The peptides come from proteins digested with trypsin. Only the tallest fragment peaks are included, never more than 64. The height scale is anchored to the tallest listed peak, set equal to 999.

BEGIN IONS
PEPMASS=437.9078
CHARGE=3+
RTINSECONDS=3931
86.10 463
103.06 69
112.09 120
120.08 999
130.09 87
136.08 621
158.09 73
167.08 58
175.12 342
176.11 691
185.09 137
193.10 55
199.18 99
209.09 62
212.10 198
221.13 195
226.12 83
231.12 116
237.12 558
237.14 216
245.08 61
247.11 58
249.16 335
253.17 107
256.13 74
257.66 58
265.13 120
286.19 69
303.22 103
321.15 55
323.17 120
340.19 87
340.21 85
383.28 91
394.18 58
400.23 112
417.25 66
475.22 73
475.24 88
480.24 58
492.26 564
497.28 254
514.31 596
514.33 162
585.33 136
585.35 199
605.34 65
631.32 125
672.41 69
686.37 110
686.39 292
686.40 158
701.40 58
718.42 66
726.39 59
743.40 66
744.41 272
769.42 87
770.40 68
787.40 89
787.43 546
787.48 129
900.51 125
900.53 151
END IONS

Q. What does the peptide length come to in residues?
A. It contains 11 residues.

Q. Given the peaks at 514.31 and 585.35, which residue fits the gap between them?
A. Peak-to-peak difference 71.04; matches alanine (A), residue mass 71.04.

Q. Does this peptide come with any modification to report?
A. No modifications to list.

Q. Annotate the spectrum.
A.
120.08,Imm-F
158.09,y1-17
175.12,y1
221.13,a2
231.12,b2-18
257.66,y4^2+
286.19,y2-17
303.22,y2
394.18,b3-18
400.23,y3-17
417.25,y3
497.28,y4-17
514.31,y4
585.35,y5
686.39,y6
769.42,y7-18
770.40,y7-17
787.43,y7
900.53,y8

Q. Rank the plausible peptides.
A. FTYLTTAPNKR
Probability correct: 0.99

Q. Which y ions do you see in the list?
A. y1, y2, y3, y4, y5, y6, y7 and y8.